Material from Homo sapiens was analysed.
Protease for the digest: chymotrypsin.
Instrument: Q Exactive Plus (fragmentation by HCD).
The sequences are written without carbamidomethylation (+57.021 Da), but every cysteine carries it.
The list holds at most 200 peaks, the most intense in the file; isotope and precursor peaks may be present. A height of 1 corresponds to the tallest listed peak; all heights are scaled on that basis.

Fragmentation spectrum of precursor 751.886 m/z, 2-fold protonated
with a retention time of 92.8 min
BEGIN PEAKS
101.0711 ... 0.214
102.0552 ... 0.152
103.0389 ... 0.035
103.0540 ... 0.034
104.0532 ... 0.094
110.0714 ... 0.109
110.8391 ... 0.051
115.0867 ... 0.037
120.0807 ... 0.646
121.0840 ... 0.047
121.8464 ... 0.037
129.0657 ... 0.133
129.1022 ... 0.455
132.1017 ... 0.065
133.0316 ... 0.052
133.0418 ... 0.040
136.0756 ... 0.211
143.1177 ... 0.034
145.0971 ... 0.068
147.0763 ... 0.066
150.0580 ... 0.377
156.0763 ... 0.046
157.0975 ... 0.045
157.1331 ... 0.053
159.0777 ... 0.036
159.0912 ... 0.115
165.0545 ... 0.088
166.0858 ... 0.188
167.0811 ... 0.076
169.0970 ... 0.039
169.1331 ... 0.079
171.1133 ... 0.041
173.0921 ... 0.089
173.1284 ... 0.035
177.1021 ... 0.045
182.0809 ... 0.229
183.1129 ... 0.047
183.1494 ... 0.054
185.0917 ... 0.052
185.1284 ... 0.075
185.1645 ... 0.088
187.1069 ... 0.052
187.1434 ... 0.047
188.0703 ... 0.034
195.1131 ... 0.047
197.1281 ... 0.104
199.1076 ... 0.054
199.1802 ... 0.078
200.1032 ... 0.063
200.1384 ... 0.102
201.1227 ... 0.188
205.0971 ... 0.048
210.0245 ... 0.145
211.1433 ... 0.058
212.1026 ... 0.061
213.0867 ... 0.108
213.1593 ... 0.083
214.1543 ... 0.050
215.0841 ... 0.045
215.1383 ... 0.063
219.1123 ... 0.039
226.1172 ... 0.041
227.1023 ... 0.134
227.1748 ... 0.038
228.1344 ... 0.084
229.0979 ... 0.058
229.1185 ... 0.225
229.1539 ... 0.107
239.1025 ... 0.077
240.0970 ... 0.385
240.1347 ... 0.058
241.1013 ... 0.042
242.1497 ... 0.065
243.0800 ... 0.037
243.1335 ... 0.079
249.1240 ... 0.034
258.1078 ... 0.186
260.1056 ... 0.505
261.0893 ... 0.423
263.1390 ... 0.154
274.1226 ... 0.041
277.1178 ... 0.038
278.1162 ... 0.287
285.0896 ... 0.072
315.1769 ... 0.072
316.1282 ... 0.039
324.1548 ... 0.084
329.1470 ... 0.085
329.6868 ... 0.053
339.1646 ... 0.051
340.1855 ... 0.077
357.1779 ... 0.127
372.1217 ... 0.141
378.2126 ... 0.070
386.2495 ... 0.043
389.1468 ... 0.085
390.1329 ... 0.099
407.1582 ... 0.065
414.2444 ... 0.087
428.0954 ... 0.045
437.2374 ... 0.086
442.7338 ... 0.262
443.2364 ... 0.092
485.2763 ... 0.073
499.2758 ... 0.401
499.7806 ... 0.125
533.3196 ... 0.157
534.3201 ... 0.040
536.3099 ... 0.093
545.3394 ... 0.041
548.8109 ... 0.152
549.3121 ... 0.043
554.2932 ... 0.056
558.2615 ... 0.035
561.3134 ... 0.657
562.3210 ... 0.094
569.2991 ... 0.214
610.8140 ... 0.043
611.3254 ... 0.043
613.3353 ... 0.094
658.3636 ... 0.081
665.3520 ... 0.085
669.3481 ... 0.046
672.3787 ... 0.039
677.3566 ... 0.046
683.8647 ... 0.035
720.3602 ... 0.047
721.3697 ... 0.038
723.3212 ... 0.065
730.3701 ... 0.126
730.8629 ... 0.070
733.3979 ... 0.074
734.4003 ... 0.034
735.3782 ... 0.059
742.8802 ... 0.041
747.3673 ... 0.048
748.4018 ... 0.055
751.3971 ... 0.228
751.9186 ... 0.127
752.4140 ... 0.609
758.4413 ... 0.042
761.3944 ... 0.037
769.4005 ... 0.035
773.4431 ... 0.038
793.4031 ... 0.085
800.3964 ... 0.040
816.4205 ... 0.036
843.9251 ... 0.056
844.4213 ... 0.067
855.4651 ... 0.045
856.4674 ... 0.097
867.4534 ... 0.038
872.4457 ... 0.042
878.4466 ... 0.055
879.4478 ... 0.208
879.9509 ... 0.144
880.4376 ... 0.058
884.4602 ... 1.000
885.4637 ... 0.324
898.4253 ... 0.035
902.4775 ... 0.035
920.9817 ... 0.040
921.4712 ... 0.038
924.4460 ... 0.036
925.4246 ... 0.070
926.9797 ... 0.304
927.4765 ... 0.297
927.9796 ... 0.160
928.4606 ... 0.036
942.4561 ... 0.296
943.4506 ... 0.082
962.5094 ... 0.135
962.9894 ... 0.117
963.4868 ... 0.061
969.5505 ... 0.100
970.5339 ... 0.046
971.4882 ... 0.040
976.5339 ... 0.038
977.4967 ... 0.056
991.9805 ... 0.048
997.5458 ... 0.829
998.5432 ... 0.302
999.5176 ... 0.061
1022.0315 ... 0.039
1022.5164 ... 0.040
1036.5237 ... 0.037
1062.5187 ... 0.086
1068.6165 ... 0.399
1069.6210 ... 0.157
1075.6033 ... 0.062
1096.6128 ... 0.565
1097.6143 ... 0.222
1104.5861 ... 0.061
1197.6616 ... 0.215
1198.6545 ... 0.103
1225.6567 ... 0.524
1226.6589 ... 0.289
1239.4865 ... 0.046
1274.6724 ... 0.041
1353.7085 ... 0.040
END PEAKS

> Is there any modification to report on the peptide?
Nope.

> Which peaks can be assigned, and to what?
150.0580,y1
278.1162,y2
407.1582,y3
942.4561,y8
159.0777,b2
315.1769,b3
414.2444,b4
561.3134,b5
658.3636,b6
329.6868,b6++
378.2126,b7++
884.4602,b8
442.7338,b8++
997.5458,b9
499.2758,b9++
1096.6128,b10
548.8109,b10++
1225.6567,b11
613.3353,b11++
1353.7085,b12
677.3566,b12++
260.1056,y2-H2O
261.0893,y2-NH3
389.1468,y3-H2O
390.1329,y3-NH3
924.4460,y8-H2O
925.4246,y8-NH3
386.2495,a4
533.3196,a5
856.4674,a8
969.5505,a9
1068.6165,a10
1197.6616,a11
742.8802,parent-H2O++
185.1645,internal IV-CO
195.1131,internal PP
199.1076,internal PE-CO
201.1227,internal VE-CO
213.1593,internal IV
215.1383,internal EI-CO
227.1023,internal PE
229.1185,internal VE
240.0970,internal EQ-H2O
243.1335,internal EI
258.1078,internal EQ
324.1548,internal PPE
339.1646,internal VEQ-H2O
340.1855,internal PEI
357.1779,internal VEQ
437.2374,internal PPEI
536.3099,internal PPEIV
665.3520,internal PPEIVE
101.0711,imm(Q)
102.0552,imm(E)
104.0532,imm(M)
120.0807,imm(F)
121.0840,imm(F) 13C
241.1013,internal EQ-H2O 13C
443.2364,b8++ 13C
499.7806,b9++ 13C
534.3201,a5 13C
549.3121,b10++ 13C
562.3210,b5 13C
885.4637,b8 13C
998.5432,b9 13C
1069.6210,a10 13C
1097.6143,b10 13C
1198.6545,a11 13C
1226.6589,b11 13C

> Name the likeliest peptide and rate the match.
ASRVFPPEIVEQM
Reliability: confident, 99%

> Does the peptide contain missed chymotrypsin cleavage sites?
No missed cleavages.